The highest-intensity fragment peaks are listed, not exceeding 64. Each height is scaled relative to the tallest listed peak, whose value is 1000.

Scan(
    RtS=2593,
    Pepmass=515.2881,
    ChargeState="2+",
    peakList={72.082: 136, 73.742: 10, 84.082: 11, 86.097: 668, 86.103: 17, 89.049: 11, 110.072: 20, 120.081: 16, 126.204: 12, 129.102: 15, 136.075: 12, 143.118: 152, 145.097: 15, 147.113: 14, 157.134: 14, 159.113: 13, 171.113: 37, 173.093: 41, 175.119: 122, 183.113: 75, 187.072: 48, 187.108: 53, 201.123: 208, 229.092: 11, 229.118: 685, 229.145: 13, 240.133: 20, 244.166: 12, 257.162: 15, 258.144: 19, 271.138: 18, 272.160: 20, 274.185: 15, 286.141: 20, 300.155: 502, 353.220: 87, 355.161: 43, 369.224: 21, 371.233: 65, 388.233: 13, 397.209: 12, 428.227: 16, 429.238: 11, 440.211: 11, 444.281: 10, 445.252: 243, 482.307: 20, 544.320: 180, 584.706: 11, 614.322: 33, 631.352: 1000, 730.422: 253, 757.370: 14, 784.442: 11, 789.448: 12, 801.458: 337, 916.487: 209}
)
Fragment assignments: 175.119 [y1 +R], 274.185 [y2 +V], 388.233 [y3 +N], 445.252 [y4 +G], 544.320 [y5 +V], 631.352 [y6 +S], 730.422 [y7 +V], 801.458 [y8 +A], 916.487 [y9 +D], 229.118 [b2 +ID], 300.155 [b3 +A], 257.162 [y2-NH3], 428.227 [y4-NH3], 614.322 [y6-NH3], 201.123 [a2], 272.160 [a3], 143.118 [int. AV-CO], 159.113 [int. VS-CO], 171.113 [int. AV], 187.072 [int. DA], 187.108 [int. VS], 240.133 [int. AVS-H2O], 258.144 [int. AVS], 271.138 [int. VGN], 286.141 [int. DAV], 72.082 [immonium V], 86.097 [immonium L/I]
Top candidate: IDAVSVGNVR
Estimated confidence: 99%
PTMs: none
Formula: C43H76N14O15
Calculated mass: 1028.5615 Da
Backbone bonds with an ion: 9 of 9
Taxon: Drosophila melanogaster

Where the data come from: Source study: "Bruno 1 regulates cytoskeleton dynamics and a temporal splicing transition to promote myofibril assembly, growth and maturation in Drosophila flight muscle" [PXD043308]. The sample was taken from Drosophila melanogaster. Sample details: material: flight muscle. Protein cleavage by trypsin. Fragmentation was carried out by HCD, with Q Exactive HF as the instrument.